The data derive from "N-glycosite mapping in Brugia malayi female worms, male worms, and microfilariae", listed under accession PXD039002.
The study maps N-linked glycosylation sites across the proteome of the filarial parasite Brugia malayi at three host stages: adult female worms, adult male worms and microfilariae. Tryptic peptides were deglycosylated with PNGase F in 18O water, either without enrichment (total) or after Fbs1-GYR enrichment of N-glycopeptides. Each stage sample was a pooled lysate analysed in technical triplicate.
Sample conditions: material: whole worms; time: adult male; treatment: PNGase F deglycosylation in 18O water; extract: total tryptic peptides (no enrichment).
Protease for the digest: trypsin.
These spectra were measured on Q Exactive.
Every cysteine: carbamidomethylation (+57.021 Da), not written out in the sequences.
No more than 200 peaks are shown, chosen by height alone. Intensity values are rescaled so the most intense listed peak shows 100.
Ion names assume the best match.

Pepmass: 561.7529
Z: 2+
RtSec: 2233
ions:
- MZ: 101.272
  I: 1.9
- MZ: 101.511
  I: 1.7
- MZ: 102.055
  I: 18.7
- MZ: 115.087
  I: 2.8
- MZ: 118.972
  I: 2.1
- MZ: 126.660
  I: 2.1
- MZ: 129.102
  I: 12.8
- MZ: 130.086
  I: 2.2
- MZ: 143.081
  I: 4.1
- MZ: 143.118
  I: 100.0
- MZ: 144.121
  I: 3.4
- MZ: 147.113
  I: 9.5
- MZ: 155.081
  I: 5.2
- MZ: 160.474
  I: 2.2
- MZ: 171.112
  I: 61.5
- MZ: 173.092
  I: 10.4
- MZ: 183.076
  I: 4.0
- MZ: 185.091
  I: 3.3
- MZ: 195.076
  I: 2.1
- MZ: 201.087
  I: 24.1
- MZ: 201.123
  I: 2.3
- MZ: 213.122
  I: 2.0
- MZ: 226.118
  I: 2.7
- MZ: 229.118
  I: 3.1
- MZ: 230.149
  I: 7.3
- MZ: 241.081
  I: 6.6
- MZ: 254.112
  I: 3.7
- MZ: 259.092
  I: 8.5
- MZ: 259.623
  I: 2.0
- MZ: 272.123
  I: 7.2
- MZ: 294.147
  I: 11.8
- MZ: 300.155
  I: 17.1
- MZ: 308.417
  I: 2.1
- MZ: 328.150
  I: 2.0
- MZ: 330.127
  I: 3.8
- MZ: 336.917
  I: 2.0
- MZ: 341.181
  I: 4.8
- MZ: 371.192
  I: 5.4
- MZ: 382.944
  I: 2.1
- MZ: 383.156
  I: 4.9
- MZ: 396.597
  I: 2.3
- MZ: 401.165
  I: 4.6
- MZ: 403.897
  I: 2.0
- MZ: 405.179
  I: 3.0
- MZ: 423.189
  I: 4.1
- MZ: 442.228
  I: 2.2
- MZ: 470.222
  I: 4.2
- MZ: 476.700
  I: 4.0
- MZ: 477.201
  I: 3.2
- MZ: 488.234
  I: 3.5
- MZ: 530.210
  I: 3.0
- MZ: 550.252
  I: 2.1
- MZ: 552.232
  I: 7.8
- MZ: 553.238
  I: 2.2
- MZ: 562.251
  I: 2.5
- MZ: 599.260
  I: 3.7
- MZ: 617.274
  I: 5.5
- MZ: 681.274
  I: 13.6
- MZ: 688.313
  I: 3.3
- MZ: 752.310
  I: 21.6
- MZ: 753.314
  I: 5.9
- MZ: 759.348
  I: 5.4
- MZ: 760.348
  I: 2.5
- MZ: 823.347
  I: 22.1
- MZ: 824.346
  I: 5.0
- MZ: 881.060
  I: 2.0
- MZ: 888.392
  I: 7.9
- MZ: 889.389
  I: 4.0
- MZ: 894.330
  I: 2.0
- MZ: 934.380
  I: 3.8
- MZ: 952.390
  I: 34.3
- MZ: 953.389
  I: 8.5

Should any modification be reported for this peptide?
Yes, the peptide is modified: oxidation on M9.

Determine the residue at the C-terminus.
Residue: lysine (K).

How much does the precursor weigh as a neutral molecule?
1121.491 Da [(m/z − 1.00728) × 2].

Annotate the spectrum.
102.055 E immonium, 115.087 AA-CO internal, 129.102 y1-H2O, 130.086 y1-NH3, 143.081 AA internal, 143.118 a2, 144.121 a2 13C, 147.113 y1, 171.112 b2, 173.092 EA-CO internal, 183.076 EA-H2O internal, 201.087 EA internal, 201.123 VE-CO internal, 229.118 VE internal, 230.149 y2-CH4SO, 241.081 EE-H2O internal, 254.112 EAA-H2O internal, 259.092 EE internal, 272.123 EAA internal, 294.147 y2, 300.155 b3, 330.127 AEE internal, 371.192 b4, 401.165 EAAE internal, 405.179 y3-H2O, 423.189 y3, 442.228 b5, 476.700 y8²⁺, 477.201 y8²⁺ 13C, 488.234 y4-CH4SO, 552.232 y4, 553.238 y4 13C, 617.274 y5-CH4SO, 681.274 y5, 688.313 y6-CH4SO, 752.310 y6, 753.314 y6 13C, 759.348 y7-CH4SO, 760.348 y7-CH4SO 13C, 823.347 y7, 824.346 y7 13C, 888.392 y8-CH4SO, 889.389 y8-CH4SO 13C, 934.380 y8-H2O, 952.390 y8, 953.389 y8 13C

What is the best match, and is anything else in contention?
{"AVEAAEEEM(+15.99)K": "99%"}

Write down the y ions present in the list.
y1, y2, y3, y4, y5, y6, y7 and y8.

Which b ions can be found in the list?
b2, b3, b4 and b5.

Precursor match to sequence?
Calculated m/z 561.7528 implies an error of +0.2 ppm.

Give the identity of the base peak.
That's a2 at m/z 143.118, in other words the first 2 residues (AV), charge 1+, minus CO.